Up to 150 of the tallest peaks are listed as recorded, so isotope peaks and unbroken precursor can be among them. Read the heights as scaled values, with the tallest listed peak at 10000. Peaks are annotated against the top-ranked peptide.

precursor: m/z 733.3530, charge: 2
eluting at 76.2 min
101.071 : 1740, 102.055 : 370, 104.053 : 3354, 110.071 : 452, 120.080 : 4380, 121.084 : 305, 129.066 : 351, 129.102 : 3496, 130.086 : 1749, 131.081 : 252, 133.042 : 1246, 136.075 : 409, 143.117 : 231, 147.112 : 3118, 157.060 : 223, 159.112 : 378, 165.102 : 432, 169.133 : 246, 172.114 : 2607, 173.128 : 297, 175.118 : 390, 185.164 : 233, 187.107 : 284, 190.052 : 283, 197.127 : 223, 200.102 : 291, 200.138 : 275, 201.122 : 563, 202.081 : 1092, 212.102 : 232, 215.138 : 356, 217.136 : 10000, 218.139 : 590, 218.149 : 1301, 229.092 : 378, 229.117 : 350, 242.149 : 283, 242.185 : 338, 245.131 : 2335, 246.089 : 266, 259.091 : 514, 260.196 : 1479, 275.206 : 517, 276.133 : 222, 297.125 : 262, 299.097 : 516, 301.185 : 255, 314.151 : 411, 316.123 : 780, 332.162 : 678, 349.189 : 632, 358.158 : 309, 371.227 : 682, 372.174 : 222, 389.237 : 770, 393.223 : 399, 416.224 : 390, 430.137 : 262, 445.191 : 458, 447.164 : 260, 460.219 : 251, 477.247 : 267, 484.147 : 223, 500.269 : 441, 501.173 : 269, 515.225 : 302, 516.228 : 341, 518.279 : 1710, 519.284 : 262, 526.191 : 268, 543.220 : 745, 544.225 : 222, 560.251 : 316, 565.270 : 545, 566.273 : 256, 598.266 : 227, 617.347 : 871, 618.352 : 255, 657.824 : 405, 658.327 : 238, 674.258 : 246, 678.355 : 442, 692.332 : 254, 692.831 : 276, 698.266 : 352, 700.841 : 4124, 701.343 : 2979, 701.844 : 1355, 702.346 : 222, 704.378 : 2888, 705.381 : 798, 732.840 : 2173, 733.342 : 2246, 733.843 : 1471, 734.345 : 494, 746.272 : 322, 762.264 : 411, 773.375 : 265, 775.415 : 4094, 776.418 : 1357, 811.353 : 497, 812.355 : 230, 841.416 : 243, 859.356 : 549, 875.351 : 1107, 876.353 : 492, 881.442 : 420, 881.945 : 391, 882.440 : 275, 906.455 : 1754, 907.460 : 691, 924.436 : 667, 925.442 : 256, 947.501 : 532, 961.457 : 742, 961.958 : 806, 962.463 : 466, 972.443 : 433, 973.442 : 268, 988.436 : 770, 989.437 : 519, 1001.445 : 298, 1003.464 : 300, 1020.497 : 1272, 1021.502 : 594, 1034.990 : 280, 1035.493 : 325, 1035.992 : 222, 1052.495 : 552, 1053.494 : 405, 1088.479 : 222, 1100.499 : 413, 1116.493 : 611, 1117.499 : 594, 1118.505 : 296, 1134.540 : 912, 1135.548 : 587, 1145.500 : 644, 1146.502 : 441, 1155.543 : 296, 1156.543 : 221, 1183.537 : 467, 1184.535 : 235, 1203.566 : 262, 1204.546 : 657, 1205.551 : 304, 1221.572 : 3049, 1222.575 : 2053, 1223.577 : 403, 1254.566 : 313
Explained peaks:
102.055,imm E
104.053,imm M
129.102,y_1-H2O
130.086,y_1-NH3
147.112,y_1
159.112,int SV-CO
173.128,int LS-CO
187.107,int SV
201.122,int LS
202.081,int SN
217.136,a_2
218.139,a_2 isotope
229.092,int NN
229.117,int VE
242.185,y_2-H2O
245.131,b_2
246.089,int NM
259.091,int EE
260.196,y_2
314.151,b_3-H2O
316.123,int SNN
332.162,b_3
358.158,int VEE
371.227,y_3-H2O
372.174,int EEL
389.237,y_3
445.191,int SVEE
447.164,int SNNM
500.269,y_4-H2O
518.279,y_4
519.284,y_4 isotope
543.220,b_5-NH3
544.225,b_5-NH3 isotope
560.251,b_5
617.347,y_5
618.352,y_5 isotope
674.258,b_6-NH3
704.378,y_6
705.381,y_6 isotope
775.415,y_7
776.418,y_7 isotope
906.455,y_8
907.460,y_8 isotope
1003.464,y_9-NH3
1020.497,y_9
1021.502,y_9 isotope
1134.540,y_10
1135.548,y_10 isotope
1203.566,y_11-H2O
1204.546,y_11-NH3
1205.551,y_11-NH3 isotope
1221.572,y_11
1222.575,y_11 isotope
1223.577,y_11 2nd isotope
Candidates:
1. MLSNNMASVEELK [99%]
Modified residues: none
Formula: C60H104N16O22S2
Error: -2.6 ppm
Matched intensity: 52%
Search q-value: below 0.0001
Protein: Pyruvate dehydrogenase E1 component subunit alpha (pdha1a, A0A671TQF2)
Protein positions: 337-349
Protein's organism: Sparus aurata
Measured neutral mass: 1464.691 Da

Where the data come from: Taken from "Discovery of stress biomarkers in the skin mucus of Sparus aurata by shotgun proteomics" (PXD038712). The sample material stems from Sparus aurata. Sample conditions: material: skin mucus; treatment: hypoxia. Proteolytic enzyme: trypsin. Measured on Q Exactive.